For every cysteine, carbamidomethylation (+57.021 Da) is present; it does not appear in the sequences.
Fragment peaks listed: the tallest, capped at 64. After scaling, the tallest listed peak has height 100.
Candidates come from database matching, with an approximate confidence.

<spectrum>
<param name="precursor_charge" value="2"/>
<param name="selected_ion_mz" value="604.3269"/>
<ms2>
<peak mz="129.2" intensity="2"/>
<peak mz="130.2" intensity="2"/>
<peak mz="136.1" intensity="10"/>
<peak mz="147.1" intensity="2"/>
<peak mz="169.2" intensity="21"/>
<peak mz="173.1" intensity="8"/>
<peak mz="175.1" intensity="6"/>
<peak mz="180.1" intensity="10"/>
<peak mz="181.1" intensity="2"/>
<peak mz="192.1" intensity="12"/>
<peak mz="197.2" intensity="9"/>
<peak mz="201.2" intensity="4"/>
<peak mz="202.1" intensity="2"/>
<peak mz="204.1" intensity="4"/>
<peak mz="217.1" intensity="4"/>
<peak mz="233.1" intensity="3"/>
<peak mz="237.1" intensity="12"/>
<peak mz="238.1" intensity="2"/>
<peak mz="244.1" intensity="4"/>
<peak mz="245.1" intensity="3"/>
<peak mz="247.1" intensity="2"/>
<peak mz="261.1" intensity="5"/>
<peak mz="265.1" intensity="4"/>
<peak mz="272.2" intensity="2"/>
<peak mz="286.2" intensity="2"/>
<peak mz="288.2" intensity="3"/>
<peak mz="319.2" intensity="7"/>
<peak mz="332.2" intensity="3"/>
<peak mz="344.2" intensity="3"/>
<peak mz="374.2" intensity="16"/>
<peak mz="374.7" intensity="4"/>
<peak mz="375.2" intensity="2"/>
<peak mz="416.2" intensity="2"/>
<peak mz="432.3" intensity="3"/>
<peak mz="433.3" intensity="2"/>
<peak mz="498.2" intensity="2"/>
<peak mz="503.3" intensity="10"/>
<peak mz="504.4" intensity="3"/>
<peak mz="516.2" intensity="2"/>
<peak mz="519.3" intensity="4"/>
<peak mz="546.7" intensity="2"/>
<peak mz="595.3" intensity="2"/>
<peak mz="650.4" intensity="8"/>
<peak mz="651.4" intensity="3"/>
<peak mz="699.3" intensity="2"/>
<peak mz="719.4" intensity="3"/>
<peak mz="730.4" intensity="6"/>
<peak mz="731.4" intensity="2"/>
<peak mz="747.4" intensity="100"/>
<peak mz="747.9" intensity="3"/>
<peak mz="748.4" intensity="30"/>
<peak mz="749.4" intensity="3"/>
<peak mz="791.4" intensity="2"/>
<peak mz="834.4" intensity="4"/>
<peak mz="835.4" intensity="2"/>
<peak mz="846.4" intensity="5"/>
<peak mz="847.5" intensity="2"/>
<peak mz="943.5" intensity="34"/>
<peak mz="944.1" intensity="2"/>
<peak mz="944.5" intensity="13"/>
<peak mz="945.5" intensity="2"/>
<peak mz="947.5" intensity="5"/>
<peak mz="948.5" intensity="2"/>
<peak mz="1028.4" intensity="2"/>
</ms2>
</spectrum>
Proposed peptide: YTPVPFSIQR, 0.99
Elemental formula: C57H86N14O15
Precursor error: -0.4 ppm
Bonds covered: 7 of 9
Species: Trichodesmium erythraeum
Fragment annotation: y1+ 175.1; a2+ 237.1; b2-H2O+ 247.1; b2+ 265.1; b3-H2O+ 344.2; y6++ 374.2; y3+ 416.2; y4+ 503.3; y4+ isotope 504.4; precursor-H2O++ 595.3; y5+ 650.4; y5+ isotope 651.4; y6-NH3+ 730.4; y6-NH3+ isotope 731.4; y6+ 747.4; y7+ 846.4; y7+ isotope 847.5; y8+ 943.5

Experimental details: The sample under study is from Trichodesmium erythraeum IMS101. Experimental condition: strain: IMS101. Peptides were generated by digestion with trypsin. Analysis was carried out on Orbitrap Fusion. MS2 resolution: low (0.5 m/z tolerance).